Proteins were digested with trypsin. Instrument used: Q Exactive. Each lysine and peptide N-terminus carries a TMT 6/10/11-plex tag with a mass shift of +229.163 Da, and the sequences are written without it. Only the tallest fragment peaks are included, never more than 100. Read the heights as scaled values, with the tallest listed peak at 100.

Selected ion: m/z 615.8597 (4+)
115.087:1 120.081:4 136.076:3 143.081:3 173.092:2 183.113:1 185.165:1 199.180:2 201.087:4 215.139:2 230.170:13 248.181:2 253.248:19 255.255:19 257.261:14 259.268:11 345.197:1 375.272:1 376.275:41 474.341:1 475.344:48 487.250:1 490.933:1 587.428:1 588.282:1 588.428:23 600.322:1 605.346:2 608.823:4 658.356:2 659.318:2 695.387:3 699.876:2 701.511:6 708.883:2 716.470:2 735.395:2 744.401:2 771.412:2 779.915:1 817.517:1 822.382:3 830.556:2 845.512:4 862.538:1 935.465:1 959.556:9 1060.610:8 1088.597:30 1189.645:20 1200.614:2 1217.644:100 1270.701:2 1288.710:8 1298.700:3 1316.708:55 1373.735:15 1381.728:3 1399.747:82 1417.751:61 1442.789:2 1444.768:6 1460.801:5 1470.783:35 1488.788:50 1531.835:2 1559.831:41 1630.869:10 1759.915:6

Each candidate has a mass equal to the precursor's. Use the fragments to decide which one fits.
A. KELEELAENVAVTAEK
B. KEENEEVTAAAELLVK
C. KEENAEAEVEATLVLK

KEENEEVTAAAELLVK, option B.

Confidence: 99%
Ions assigned: 1217.644 = b(6), 1399.747 = b(8)-H2O, 1417.751 = b(8), 1316.708 = b(7), 1488.788 = b(9), 475.344 = y(2), 1559.831 = b(10), 376.275 = y(1), 1470.783 = b(9)-H2O, 1088.597 = b(5), 588.428 = y(3), 1189.645 = a(6), 230.170 = intact tag, 1630.869 = b(11), 959.556 = b(4), 1288.710 = a(7), 1060.610 = a(5), 1759.915 = b(12), 701.511 = y(4), 1460.801 = a(9), 845.512 = b(3), 201.087 = internal-AE, 1298.700 = b(7)-H2O, 143.081 = internal-AA, 173.092 = internal-TA, 716.470 = b(2), 1200.614 = b(6)-NH3, 1531.835 = a(10), 771.412 = b(10)-H2O²⁺, 830.556 = y(5), 587.428 = b(1), 600.322 = b(6)-H2O²⁺, 817.517 = a(3), 115.087 = internal-AA-CO